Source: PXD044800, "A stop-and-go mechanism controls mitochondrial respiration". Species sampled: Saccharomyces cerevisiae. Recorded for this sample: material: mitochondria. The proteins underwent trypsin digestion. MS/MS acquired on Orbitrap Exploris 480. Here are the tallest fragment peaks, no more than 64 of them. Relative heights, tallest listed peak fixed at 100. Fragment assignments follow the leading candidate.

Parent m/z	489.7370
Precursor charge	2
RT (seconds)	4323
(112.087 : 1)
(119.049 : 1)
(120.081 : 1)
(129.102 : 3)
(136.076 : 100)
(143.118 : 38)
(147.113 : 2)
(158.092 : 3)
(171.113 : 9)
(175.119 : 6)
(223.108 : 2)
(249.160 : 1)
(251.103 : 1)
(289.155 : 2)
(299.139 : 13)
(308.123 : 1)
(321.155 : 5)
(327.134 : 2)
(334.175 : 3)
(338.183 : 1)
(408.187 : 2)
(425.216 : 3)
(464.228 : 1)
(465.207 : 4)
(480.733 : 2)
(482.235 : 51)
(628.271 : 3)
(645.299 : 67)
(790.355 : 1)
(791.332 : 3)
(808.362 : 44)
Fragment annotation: [(175.119, "y1+"), (338.183, "y2+"), (425.216, "y3+"), (482.235, "y4+"), (645.299, "y5+"), (808.362, "y6+"), (171.113, "b2+"), (334.175, "b3+"), (158.092, "y1-NH3+"), (321.155, "y2-NH3+"), (408.187, "y3-NH3+"), (464.228, "y4-H2O+"), (465.207, "y4-NH3+"), (628.271, "y5-NH3+"), (790.355, "y6-H2O+"), (791.332, "y6-NH3+"), (143.118, "a2+"), (480.733, "parent-H2O++"), (223.108, "int. SY-CO"), (251.103, "int. SY"), (299.139, "int. YY-CO"), (308.123, "int. YGS"), (327.134, "int. YY"), (112.087, "R-NH3 immonium"), (136.076, "Y immonium")]
Call: GLYYGSYR
Assignment confidence: high, 99%
PTMs: none | Chemical formula: C46H63N11O13 | Theoretical neutral mass: 977.4607 Da | Error: -1.3 ppm | Matched intensity: 97% | Bond coverage: 6 of 7 | Measured neutral mass: 977.459 Da | Residues whose order the peaks leave open: G1-L2